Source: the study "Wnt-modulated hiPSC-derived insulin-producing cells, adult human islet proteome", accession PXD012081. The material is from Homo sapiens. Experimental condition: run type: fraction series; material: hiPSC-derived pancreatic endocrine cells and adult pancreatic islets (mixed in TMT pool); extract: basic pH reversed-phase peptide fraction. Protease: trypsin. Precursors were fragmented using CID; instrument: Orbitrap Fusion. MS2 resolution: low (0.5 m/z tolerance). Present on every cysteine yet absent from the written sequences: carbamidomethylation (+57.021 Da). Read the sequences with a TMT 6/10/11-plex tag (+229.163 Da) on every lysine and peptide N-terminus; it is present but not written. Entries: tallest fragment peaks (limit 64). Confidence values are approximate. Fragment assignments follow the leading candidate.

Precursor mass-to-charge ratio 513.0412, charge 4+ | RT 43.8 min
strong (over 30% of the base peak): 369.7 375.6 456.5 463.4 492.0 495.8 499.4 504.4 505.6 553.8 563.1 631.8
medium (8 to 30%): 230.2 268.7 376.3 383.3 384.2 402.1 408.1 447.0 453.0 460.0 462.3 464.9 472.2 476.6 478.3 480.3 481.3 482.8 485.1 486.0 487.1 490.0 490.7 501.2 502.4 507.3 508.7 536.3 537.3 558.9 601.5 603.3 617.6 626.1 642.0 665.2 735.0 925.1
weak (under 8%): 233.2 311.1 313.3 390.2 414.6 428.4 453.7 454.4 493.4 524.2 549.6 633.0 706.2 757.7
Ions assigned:
| m/z | ion |
|---|---|
| 376.3 | y1 |
| 536.3 | y2 |
| 268.7 | y2^2+ |
| 665.2 | y3 |
| 414.6 | y4^2+ |
| 463.4 | y5^2+ |
| 642.0 | y6^2+ |
| 428.4 | y6^3+ |
| 706.2 | y7^2+ |
| 735.0 | y8^2+ |
| 524.2 | y9^3+ |
| 480.3 | b2 |
| 563.1 | b6^2+ |
| 408.1 | b7^3+ |
| 757.7 | b9^2+ |
| 558.9 | b10^3+ |
| 454.4 | y5-H2O^2+ |
| 375.6 | b6^3+ or b5-H2O^2+ |
| 462.3 | b2-H2O or b8^3+ |
| 508.7 | p-H2O^4+ |
| 537.3 | y2 M+1 |
Candidates, best first:
1. IHTGEKPYECK, 45%
2. LHTGEKPYECK, 45%
3. THIGEKPYECK, 10%
Observed mass: 2048.136 Da